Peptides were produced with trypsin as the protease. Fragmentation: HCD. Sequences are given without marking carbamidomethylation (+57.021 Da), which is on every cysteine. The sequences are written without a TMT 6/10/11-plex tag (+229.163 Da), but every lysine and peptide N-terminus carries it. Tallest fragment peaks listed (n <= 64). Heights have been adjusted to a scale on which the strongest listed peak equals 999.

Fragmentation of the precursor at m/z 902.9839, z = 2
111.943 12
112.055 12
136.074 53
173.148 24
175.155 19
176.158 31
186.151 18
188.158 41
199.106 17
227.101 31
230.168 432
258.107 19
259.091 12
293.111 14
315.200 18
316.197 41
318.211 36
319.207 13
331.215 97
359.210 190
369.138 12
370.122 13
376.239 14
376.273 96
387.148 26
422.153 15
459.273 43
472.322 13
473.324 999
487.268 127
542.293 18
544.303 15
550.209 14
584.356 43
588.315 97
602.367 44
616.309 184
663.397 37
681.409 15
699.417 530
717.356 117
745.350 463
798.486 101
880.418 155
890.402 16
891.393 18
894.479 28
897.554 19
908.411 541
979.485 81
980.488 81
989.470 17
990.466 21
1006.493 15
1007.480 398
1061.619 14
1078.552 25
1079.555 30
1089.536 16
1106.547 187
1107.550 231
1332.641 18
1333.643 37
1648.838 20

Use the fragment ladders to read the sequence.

Precursor m/z 902.9839, charge 2+, neutral mass 1803.953 Da.

y series, C-terminal residue first, counted from water plus a proton (19.018):
y1 376.273: +357.255 = K(+229.16)
y2 473.324: +97.051 = P
y3 602.367: +129.043 = E
y4 699.417: +97.050 = P
y5 798.486: +99.069 = V
y6 897.554: +99.068 = V
Mass difference, last y ion to MH+: 907.41 = a stretch that the mass alone does not identify

Start at 1.007 (a proton) and follow the b series from the N-terminus:
b1 359.210: +358.203 = E with the terminal +229.16
b2 487.268: +128.058 = Q
b3 616.309: +129.041 = E
b4 745.350: +129.041 = E
b5 908.411: +163.061 = Y
b6 1007.480: +99.069 = V
b7 1106.547: +99.067 = V
b9 1332.641: +226.094 = perhaps E + P (order unknown)
From the end of the b ladder to the whole peptide (MH+, less water): 454.31 = perhaps K(+229.16) + P (order unknown)

Calculated mass 1803.966 Da; matched peptide EQEEYVVPEPK.

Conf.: 99%
Ions assigned: {"376.273": "y1", "473.324": "y2", "602.367": "y3", "699.417": "y4", "798.486": "y5", "897.554": "y6", "359.210": "b1", "487.268": "b2", "616.309": "b3", "745.350": "b4", "908.411": "b5", "1007.480": "b6", "1106.547": "b7", "1332.641": "b9", "584.356": "y3-H2O", "681.409": "y4-H2O", "890.402": "b5-H2O", "891.393": "b5-NH3", "989.470": "b6-H2O", "331.215": "a1", "459.273": "a2", "588.315": "a3", "717.356": "a4", "880.418": "a5", "979.485": "a6", "1078.552": "a7", "199.106": "PE-CO internal", "227.101": "PE internal", "258.107": "QE internal", "259.091": "EE internal", "293.111": "EY internal", "369.138": "QEE-H2O internal", "387.148": "QEE internal", "422.153": "EEY internal", "550.209": "QEEY internal", "136.074": "immonium Y", "230.168": "tag ion", "980.488": "a6 isotope", "990.466": "b6-H2O isotope", "1079.555": "a7 isotope", "1107.550": "b7 isotope"}